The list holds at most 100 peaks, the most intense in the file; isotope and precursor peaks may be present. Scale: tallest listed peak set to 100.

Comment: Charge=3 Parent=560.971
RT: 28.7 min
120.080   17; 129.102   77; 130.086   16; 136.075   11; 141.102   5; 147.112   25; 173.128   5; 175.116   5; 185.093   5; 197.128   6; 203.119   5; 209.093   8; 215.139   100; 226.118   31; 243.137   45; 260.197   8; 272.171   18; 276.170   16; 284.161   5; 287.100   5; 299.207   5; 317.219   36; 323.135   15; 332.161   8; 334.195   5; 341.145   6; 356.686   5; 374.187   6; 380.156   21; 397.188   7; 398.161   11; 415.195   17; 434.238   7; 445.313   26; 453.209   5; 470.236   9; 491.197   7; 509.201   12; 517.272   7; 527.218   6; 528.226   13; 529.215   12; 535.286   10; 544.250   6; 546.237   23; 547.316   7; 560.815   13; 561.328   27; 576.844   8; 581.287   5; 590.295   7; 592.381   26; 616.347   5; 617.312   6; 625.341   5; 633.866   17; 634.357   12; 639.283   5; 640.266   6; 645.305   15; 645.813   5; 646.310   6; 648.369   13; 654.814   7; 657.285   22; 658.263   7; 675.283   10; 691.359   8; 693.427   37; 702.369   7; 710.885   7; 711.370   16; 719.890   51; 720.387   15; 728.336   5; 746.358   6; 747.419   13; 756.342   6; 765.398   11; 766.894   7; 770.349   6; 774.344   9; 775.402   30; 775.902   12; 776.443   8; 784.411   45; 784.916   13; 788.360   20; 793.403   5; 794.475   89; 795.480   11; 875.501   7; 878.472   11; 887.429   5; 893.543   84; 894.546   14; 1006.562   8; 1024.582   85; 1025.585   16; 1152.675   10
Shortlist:
- LEGDNKMVTTFKGIK: 0.99
Mods: none; Chemical formula: C74H125N19O23S; Intensity explained: 63%; Cleavages seen: 13 of 14; From protein: Fatty acid-binding protein, liver (Fabp1, P12710); Organism: Mus musculus; Measured neutral mass: 1679.891 Da; Residues whose order the peaks leave open: G3-D4
Fragment annotation:
m/z 120.08: immonium F
m/z 129.10: y1-H2O+
m/z 130.09: y1-NH3+
m/z 147.11: y1+
m/z 215.14: a2+
m/z 243.14: b2+
m/z 260.20: y2+
m/z 276.17: int(FK)
m/z 287.10: int(GDN)
m/z 299.21: y3-H2O+
m/z 317.22: y3+
m/z 332.16: int(MVT)
m/z 374.19: int(NKM)
m/z 415.20: int(GDNK)
m/z 434.24: int(TFKG)
m/z 445.31: y4+
m/z 576.84: y10++
m/z 592.38: y5+
m/z 633.87: y11++
m/z 693.43: y6+
m/z 710.89: y13-H2O++
m/z 719.89: y13++
m/z 720.39: y13++ iso1
m/z 770.35: b7-H2O+
m/z 775.40: y14-H2O++
m/z 775.90: y14-H2O++ iso1
m/z 784.41: y14++
m/z 784.92: y14++ iso1
m/z 788.36: b7+
m/z 794.48: y7+
m/z 795.48: y7+ iso1
m/z 887.43: b8+
m/z 893.54: y8+
m/z 894.55: y8+ iso1
m/z 1024.58: y9+
m/z 1025.59: y9+ iso1
m/z 1152.68: y10+

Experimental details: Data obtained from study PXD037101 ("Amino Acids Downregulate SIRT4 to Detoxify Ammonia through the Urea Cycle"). Species sampled: Mus musculus. Recorded for this sample: material: liver; extract: carbamyl-lysine peptide immunoenrichment. The enzyme used for digestion was trypsin. Acquisition details: instrument Orbitrap Fusion Lumos, fragmentation HCD.